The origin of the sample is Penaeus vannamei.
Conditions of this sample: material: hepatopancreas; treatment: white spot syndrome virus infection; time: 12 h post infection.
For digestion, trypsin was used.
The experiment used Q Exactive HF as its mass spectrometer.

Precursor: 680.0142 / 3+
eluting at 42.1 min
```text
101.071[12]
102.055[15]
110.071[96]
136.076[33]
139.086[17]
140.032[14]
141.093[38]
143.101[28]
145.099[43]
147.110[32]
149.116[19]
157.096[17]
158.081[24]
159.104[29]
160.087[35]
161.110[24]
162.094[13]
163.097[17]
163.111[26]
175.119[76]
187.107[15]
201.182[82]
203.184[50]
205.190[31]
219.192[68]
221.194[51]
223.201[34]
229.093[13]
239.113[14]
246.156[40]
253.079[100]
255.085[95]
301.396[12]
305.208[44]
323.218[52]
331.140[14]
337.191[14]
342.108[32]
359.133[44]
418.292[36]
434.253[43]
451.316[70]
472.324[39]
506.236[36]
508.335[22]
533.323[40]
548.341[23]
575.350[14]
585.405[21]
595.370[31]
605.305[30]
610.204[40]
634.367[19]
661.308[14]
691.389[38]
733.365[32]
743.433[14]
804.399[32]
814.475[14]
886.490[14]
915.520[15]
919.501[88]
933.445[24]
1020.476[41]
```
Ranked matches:
  (+304.21)-EVTGLDVSEAQVMEAR (prob. 99%)
Mods: an iTRAQ 8-plex tag on the N-terminus | Calculated mass: 2037.0355 Da | Explained intensity: 26% | Backbone bonds with an ion: 13 of 15 | Species: Penaeus vannamei | Order not fixed by the main ion series: L5-D6, M13-E14
Annotated peaks:
ion	m/z
y1	175.12
y2	246.16
y4	506.24
y5	605.31
y6	733.37
y7	804.40
y8	933.45
y9	1020.48
b1	434.25
b2	533.32
b3	634.37
b4	691.39
b6	919.50
Q immonium	101.07
E immonium	102.06